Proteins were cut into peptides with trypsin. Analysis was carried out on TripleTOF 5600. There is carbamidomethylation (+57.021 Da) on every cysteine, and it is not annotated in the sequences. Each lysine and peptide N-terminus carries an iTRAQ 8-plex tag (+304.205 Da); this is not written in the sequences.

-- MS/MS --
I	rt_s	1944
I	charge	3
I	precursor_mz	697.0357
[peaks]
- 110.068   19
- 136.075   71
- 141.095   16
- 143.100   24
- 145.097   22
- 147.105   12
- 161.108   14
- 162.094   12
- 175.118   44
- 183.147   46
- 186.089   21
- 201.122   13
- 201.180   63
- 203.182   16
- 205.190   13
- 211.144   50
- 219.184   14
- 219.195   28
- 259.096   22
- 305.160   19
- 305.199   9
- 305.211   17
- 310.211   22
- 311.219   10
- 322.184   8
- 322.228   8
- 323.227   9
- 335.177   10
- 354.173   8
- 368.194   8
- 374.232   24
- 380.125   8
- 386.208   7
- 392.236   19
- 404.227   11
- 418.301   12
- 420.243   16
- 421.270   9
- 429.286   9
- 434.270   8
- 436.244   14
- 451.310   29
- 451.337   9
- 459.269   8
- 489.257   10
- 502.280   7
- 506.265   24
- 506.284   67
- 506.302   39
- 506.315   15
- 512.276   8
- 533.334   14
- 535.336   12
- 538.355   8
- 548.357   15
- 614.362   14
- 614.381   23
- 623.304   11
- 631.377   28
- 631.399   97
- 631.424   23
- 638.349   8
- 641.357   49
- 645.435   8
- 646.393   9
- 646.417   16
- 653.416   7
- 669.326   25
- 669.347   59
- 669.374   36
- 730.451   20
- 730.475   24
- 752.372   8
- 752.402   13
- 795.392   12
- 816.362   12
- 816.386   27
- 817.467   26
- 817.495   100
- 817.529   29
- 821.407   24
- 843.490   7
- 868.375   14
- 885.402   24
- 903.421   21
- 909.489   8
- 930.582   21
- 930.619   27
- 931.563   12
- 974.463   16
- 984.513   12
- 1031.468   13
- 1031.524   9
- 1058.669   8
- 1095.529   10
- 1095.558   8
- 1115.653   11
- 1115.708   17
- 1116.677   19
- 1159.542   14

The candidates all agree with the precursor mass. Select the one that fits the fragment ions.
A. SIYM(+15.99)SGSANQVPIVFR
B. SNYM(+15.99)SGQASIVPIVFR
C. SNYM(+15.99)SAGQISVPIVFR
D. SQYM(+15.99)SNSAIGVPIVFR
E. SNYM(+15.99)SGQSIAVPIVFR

The answer is C.

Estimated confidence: almost certain
Peak assignments: 136.08 -> Imm-Y; 175.12 -> y1; 305.16 -> y2-NH3; 305.21 -> whole tag; 310.21 -> int(VPI); 322.18 -> y2; 404.23 -> y3-NH3; 489.26 -> b2-NH3; 506.28 -> b2; 614.36 -> y5-NH3; 631.40 -> y5; 641.36 -> a3; 669.35 -> b3; 730.45 -> y6; 816.39 -> b4; 817.50 -> y7; 885.40 -> b5-H2O; 903.42 -> b5; 930.58 -> y8; 974.46 -> b6; 1031.47 -> b7; 1095.53 -> b8-CH4SO; 1115.65 -> y10; 1159.54 -> b8